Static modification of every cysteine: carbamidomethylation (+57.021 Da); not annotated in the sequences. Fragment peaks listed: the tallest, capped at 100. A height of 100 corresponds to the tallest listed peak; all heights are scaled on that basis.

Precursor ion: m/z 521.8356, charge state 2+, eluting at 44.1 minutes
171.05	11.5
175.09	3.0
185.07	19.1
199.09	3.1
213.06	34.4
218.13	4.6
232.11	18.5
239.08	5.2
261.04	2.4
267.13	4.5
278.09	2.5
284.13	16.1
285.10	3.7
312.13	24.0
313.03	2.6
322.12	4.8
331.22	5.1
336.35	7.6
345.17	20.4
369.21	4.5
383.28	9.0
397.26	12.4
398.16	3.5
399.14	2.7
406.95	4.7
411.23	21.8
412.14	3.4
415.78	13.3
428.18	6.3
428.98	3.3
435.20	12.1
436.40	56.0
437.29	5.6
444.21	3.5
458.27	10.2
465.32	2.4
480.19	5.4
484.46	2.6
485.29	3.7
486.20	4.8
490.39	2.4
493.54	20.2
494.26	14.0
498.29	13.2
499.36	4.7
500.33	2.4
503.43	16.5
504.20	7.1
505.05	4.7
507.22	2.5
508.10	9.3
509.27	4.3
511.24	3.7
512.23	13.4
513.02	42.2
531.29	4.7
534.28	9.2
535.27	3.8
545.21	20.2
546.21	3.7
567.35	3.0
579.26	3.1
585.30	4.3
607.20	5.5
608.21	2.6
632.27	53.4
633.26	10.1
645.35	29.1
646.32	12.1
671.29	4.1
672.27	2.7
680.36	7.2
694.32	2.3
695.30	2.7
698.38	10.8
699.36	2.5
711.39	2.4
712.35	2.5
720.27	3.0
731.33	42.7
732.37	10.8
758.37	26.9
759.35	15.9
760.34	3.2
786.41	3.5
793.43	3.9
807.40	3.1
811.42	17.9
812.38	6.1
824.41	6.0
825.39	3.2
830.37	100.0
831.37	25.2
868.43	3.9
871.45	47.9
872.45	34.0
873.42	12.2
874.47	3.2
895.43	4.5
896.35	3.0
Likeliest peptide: LVVVSSLLGR
Confidence: 99%
Also possible: n/a
Modified residues: none
Precursor error: +1.9 ppm
Share of listed intensity explained: 51%
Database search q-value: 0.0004
Matched peaks: y1+ = 175.09, y2+ = 232.11, y3+ = 345.17, y4+ = 458.27, y5+ = 545.21, y6+ = 632.27, y7+ = 731.33, y8+ = 830.37, y8++ = 415.78, b2+ = 213.06, b3+ = 312.13, b4+ = 411.23, b5+ = 498.29, b6+ = 585.30, b7+ = 698.38, b8+ = 811.42, b9+ = 868.43, b5-H2O+ = 480.19, b6-H2O+ = 567.35, b7-H2O+ = 680.36, b8-H2O+ = 793.43, a2+ = 185.07, a3+ = 284.13, a4+ = 383.28, precursor-H2O++ = 513.02, b4+ isotope = 412.14, b5+ isotope = 499.36, y5+ isotope = 546.21, y6+ isotope = 633.26, b7+ isotope = 699.36, y7+ isotope = 732.37, y8+ isotope = 831.37

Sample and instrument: Recorded for this sample: run type: standard; material: synthetic tryptic peptide pool. These are CID spectra acquired on Orbitrap Fusion ETD. Fragment m/z values are accurate only to about 0.5. The sample consists of synthetic peptides.